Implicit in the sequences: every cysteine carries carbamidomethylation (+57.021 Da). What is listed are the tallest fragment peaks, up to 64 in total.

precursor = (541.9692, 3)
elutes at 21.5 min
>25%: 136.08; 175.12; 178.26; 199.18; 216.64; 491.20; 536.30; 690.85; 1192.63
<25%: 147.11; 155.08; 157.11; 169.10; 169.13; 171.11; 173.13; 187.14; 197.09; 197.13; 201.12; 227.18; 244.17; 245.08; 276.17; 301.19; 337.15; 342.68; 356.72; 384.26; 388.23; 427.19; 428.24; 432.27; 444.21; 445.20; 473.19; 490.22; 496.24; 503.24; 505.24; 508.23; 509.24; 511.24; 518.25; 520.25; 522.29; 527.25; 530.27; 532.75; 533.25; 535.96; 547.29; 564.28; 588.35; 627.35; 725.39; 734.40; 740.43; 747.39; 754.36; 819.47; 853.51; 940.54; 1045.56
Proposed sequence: LIDREIISHDTRR
Confidence: confident, 99%
Mods: none
Chemical formula: C68H118N24O22
Monoisotopic mass: 1622.8853 Da
From protein: NADH-cytochrome b5 reductase 3 (CYB5R3, P00387)
Residues: 47-59
Species: Homo sapiens
Neutral mass: 1622.886 Da
Order taken from the database: R4-E5, T11-R12
Annotated peaks:
175.12 → y(1)
432.27 → y(3)
216.64 → y(3)^2
547.29 → y(4)
342.68 → y(5)^2
428.24 → y(10)^3
227.18 → b(2)
627.35 → b(5)
740.43 → b(6)
853.51 → b(7)
940.54 → b(8)
1192.63 → b(10)
725.39 → b(12)^2
157.11 → y(1)-H2O
530.27 → y(4)-NH3
754.36 → y(6)-NH3
690.85 → y(11)-NH3^2
747.39 → y(12)-NH3^2
199.18 → a(2)
535.96 → precursor-H2O^3
536.30 → precursor-NH3^3

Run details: The sample was prepared from Homo sapiens. 293T-RUNX1-Clu-Myc cells pretreated with MG132 (5 µM, 1 h), then Lac for 6 h; anti-RUNX1 or IgG immunoprecipitation, SDS-PAGE with silver staining, gel strips cut into 2 mm slices, in-gel digestion; Orbitrap Fusion Lumos LC-MS/MS. The sample: strain: HEK293T expressing RUNX1-Clu-Myc; genotype: overexpression of RUNX1-Clu-Myc; treatment: MG132 then Lanatoside C; dose: MG132 5 µM; time: MG132 1 h, then Lanatoside C 6 h. Proteins were cut into peptides with trypsin. The measurements used Orbitrap Fusion Lumos as the mass spectrometer and HCD for fragmentation.